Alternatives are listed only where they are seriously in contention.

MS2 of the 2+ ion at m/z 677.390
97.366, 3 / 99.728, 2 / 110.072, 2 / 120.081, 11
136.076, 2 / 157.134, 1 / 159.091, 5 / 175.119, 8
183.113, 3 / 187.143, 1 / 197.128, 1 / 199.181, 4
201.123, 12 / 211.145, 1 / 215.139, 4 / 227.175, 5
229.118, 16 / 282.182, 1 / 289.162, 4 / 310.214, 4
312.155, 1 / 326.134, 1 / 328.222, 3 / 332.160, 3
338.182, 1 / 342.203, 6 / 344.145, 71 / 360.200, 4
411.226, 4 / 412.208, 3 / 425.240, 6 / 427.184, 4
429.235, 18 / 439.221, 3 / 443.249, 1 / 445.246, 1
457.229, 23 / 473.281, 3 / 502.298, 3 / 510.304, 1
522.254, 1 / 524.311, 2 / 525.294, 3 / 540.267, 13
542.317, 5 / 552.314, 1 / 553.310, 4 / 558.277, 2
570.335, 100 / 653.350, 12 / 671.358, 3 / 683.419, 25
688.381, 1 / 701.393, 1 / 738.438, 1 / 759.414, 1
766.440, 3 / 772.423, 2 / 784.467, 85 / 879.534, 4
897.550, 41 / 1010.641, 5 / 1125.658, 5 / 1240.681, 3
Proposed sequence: LDDLLTIPLAGGR - 99%
Formula: C60H104N16O19; Calculated monoisotopic mass: 1352.7664 Da; Explained intensity: 84%; Bond coverage: 11 of 12; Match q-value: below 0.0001; From protein: Malate synthase G (glcB, A1B9C3); Location: 561-573; Species: Paracoccus denitrificans; Neutral mass: 1352.765 Da; Residues the ladder does not order: none
Matched peaks:
97.366, 3 <unassigned> / 99.728, 2 <unassigned> / 110.072, 2 <unassigned> / 120.081, 11 <unassigned>
136.076, 2 <unassigned> / 157.134, 1 <unassigned> / 159.091, 5 <unassigned> / 175.119, 8 <y1+>
183.113, 3 <unassigned> / 187.143, 1 <LT-CO internal> / 197.128, 1 <LT-H2O internal> / 199.181, 4 <LL-CO internal>
201.123, 12 <a2+> / 211.145, 1 <IP internal> / 215.139, 4 <LT internal> / 227.175, 5 <LL internal>
229.118, 16 <b2+> / 282.182, 1 <PLA internal> / 289.162, 4 <y3+> / 310.214, 4 <LLT-H2O internal>
312.155, 1 <unassigned> / 326.134, 1 <b3-H2O+> / 328.222, 3 <LLT internal> / 332.160, 3 <unassigned>
338.182, 1 <unassigned> / 342.203, 6 <DLL internal> / 344.145, 71 <b3+> / 360.200, 4 <y4+>
411.226, 4 <unassigned> / 412.208, 3 <unassigned> / 425.240, 6 <unassigned> / 427.184, 4 <unassigned>
429.235, 18 <a4+> / 439.221, 3 <b4-H2O+> / 443.249, 1 <DLLT internal> / 445.246, 1 <unassigned>
457.229, 23 <b4+> / 473.281, 3 <y5+> / 502.298, 3 <unassigned> / 510.304, 1 <unassigned>
522.254, 1 <unassigned> / 524.311, 2 <unassigned> / 525.294, 3 <unassigned> / 540.267, 13 <unassigned>
542.317, 5 <unassigned> / 552.314, 1 <unassigned> / 553.310, 4 <y6-NH3+> / 558.277, 2 <unassigned>
570.335, 100 <y6+> / 653.350, 12 <b6-H2O+> / 671.358, 3 <b6+> / 683.419, 25 <y7+>
688.381, 1 <unassigned> / 701.393, 1 <unassigned> / 738.438, 1 <unassigned> / 759.414, 1 <unassigned>
766.440, 3 <b7-H2O+> / 772.423, 2 <unassigned> / 784.467, 85 <y8+> / 879.534, 4 <y9-H2O+>
897.550, 41 <y9+> / 1010.641, 5 <y10+> / 1125.658, 5 <y11+> / 1240.681, 3 <y12+>

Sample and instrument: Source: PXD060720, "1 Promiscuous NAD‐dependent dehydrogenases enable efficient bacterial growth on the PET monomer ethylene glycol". The sample material stems from Paracoccus denitrificans SD1. Sample details: material: cells. The peptides result from digestion with trypsin. Spectra from Orbitrap Exploris 480, fragmentation method HCD.